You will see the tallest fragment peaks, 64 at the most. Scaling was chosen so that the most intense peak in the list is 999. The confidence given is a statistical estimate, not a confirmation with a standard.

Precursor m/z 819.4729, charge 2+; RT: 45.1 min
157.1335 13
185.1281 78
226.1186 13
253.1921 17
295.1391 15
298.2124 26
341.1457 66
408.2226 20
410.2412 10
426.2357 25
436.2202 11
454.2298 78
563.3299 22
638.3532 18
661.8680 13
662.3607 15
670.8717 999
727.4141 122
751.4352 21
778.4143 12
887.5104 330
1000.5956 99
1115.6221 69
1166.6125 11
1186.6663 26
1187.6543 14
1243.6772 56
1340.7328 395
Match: IAIPGADLPNLGFLAR, probability 99%
Modifications: none | Elemental formula: C76H124N20O20 | Calculated mass: 1636.9301 Da | Error: +0.7 ppm | Bond coverage: 8 of 15 | Organism: Ferrimicrobium acidiphilum | Measured neutral mass: 1636.931 Da | Residues whose order the peaks leave open: I1-A2, P9-L11, G12-R16
Ion assignments: y13(2+) at 670.8717, y13 at 1340.7328, y8 at 887.5104, y14(2+) at 727.4141, y9 at 1000.5956, b2 at 185.1281, int. PGADL at 454.2298, y10 at 1115.6221, int. PGAD at 341.1457, y12 at 1243.6772, b3 at 298.2124, y11 at 1186.6663, y5 at 563.3299, b8 at 751.4352, b7 at 638.3532, y13-17(2+) at 662.3607, int. PGA at 226.1186, a2 at 157.1335, y13-18(2+) at 661.8680

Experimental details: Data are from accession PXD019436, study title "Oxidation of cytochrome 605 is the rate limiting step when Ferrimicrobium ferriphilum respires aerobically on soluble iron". The sample analysed here came from Ferrimicrobium acidiphilum DSM 19497. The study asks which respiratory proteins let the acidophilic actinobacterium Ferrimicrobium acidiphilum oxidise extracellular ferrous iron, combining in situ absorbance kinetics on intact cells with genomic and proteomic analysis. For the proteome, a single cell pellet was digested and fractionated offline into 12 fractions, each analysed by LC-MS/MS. Recorded for this sample: strain: DSM 19497; material: cells. The protein sample was treated with trypsin for digestion. Acquisition: HCD on Orbitrap Fusion.